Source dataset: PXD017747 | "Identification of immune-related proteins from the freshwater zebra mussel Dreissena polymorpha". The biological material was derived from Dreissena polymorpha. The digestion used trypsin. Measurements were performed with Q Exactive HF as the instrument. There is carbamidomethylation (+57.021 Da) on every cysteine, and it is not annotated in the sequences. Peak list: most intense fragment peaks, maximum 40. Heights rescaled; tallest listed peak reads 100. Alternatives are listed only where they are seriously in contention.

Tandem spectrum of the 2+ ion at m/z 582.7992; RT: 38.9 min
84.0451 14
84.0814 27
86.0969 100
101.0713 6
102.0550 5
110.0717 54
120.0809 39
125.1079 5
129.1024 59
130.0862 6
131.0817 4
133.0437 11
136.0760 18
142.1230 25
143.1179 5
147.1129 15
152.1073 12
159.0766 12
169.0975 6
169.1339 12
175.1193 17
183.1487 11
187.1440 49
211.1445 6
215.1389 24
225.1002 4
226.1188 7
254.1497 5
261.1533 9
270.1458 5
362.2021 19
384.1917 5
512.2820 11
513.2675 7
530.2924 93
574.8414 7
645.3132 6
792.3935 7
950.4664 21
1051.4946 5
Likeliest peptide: LTGTFDPATNK, probability 99%
Monoisotopic mass: 1163.5823 Da | Mass error: +1.4 ppm | Explained intensity: 70% | Cleavages seen: 8 of 10 | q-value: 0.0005 | Precursor neutral mass: 1163.584 Da | Order taken from the database: G3-T4, P7-A8
Matched peaks: {"imm(K-NH3)": 84.08, "imm(L/I)": 86.10, "imm(F)": 120.08, "y1-H2O": 129.10, "y1-NH3": 130.09, "int(TG-CO)": 131.08, "y1": 147.11, "int(TG)": 159.08, "int(PA)": 169.10, "a2": 187.14, "b2": 215.14, "b3-H2O": 254.15, "y2": 261.15, "int(PAT)": 270.15, "y3": 362.20, "y5-H2O": 512.28, "y5-NH3": 513.27, "y5": 530.29, "y6": 645.31, "y7": 792.39, "y9": 950.47, "y10": 1051.49}